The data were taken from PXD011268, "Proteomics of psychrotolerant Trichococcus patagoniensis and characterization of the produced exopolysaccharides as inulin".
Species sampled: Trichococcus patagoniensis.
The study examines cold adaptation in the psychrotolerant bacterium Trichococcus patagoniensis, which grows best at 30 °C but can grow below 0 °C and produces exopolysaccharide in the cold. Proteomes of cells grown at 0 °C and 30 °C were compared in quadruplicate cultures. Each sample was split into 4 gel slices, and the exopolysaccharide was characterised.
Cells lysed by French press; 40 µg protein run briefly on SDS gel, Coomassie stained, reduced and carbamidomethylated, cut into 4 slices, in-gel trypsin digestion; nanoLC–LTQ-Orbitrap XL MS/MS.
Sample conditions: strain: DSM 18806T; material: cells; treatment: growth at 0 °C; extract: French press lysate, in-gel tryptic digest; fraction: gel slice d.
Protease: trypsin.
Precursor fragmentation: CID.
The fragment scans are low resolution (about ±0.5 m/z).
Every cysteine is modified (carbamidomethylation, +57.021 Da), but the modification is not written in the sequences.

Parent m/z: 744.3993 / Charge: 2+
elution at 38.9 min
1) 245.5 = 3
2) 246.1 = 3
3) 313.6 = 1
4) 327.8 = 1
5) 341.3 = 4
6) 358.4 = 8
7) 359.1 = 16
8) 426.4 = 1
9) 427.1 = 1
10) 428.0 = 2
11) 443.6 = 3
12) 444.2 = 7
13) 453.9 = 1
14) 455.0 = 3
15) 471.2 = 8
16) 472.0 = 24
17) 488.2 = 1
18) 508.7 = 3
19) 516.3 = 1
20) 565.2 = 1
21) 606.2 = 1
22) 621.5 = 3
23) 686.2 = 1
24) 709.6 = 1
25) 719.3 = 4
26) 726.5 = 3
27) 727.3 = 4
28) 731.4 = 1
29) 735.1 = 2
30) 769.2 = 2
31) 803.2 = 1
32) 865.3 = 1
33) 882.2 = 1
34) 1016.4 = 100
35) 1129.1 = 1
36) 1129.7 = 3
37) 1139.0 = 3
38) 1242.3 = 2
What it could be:
* MNLIPTVIEQSSR	0.90
Modifications: none | Precursor error: +1.8 ppm | Bonds covered: 4 of 12 | Protein match: ATP-dependent Clp protease proteolytic subunit (clpP, A0A2T5IN87) | Position in protein: 1-13 | Species: Trichococcus patagoniensis | Precursor neutral mass: 1486.784 Da | Residues the ladder does not order: M1-N2, P5-V7, I8-R13
Fragment assignments: b2 = 246.1, b3 = 359.1, a4 = 444.2, b4-NH3 = 455.0, b4 = 472.0, y9(2+) = 508.7, y6 = 719.3, b7 = 769.2, y9 = 1016.4, y10 = 1129.7